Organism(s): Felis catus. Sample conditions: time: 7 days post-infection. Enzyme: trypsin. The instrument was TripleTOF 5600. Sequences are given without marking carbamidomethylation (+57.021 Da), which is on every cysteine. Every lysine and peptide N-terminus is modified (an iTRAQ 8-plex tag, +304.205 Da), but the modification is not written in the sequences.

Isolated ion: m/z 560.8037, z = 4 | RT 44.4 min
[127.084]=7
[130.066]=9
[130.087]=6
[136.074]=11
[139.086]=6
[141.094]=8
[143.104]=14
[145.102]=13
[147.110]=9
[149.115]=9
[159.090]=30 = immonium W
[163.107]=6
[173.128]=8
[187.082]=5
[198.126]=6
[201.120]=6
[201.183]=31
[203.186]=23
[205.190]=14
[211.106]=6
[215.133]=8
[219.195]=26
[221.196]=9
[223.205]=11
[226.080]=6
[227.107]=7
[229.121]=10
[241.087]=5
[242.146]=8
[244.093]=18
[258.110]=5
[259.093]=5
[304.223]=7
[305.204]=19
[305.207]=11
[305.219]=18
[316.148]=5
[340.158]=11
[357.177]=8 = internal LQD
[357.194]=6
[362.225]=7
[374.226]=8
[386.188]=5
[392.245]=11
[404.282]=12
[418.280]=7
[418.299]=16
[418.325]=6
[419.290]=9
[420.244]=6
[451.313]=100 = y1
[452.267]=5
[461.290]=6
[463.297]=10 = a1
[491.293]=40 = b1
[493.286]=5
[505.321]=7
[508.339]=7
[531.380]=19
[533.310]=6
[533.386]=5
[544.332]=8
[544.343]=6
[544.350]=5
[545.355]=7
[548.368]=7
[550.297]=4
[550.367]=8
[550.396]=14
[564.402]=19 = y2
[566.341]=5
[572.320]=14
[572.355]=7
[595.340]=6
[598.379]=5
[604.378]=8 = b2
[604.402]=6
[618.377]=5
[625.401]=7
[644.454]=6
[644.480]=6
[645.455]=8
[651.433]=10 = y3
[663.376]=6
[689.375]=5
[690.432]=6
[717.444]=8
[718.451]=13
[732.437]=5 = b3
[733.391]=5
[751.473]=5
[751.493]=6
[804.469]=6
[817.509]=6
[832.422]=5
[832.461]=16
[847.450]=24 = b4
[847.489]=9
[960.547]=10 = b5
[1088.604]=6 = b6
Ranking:
1) WLQDLQEENESLK 99%
Modified residues: only the fixed ones
Explained intensity: 26%
Cleavages seen: 9 of 12
Protein match: Ribosome receptor lysine/proline rich domain-containing protein (KTN1, A0ABI7YP03)
Neutral mass: 2239.186 Da
Residues the ladder does not order: E7-E10